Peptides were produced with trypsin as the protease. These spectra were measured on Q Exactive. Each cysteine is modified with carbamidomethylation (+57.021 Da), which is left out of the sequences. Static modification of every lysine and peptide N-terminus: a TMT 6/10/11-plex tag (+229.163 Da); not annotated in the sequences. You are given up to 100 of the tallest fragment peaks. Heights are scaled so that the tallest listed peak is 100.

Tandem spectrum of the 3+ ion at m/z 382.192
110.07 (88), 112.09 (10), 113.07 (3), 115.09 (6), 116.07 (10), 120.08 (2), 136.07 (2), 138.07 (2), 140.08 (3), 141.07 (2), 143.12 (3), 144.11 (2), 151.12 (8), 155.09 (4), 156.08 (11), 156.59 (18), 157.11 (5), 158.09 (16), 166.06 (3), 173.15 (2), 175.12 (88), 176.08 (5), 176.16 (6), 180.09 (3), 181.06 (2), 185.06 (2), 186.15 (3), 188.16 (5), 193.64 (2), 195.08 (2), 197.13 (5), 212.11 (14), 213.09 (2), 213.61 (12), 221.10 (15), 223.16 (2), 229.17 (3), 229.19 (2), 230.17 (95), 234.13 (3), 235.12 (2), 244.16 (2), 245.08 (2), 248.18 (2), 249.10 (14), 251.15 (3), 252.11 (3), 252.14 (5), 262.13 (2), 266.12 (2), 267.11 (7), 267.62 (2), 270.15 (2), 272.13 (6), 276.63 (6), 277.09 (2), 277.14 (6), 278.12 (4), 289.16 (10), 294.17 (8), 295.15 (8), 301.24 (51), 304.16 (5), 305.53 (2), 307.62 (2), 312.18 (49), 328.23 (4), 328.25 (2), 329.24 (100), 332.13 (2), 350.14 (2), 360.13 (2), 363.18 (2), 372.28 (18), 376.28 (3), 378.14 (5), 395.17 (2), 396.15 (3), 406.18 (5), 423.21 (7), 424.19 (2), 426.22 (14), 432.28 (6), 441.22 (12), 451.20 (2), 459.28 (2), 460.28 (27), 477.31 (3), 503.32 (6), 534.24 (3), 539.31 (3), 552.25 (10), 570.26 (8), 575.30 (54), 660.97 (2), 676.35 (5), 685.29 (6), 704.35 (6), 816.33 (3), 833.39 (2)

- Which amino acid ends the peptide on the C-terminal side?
  Arginine (R)

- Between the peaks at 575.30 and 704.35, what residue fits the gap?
  The gap comes to 129.05. The residue that fits is glutamate (E), residue mass 129.04.

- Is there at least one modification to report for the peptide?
  No modification to report.

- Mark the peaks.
  110.07 imm(H), 112.09 imm(R-17), 156.59 y2(2+), 157.11 y1-18, 158.09 y1-17, 175.12 y1, 212.11 y3-18(2+), 230.17 tag ion, 245.08 int. DE, 249.10 int. EH-18, 267.11 int. EH, 276.63 y4-18(2+), 294.17 y2-18, 295.15 y2-17, 301.24 a1, 312.18 y2, 329.24 b1, 378.14 int. EEH-18, 396.15 int. EEH, 423.21 y3-18, 424.19 y3-17, 432.28 a2, 441.22 y3, 460.28 b2, 552.25 y4-18, 570.26 y4, 575.30 b3, 676.35 a4, 685.29 y5, 704.35 b4, 816.33 y6, 833.39 b5

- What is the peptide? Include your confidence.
  VMDEEHR
Estimated confidence: secure
Other candidates: none

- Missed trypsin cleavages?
  No missed sites.

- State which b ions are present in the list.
  b1, b2, b3, b4 and b5.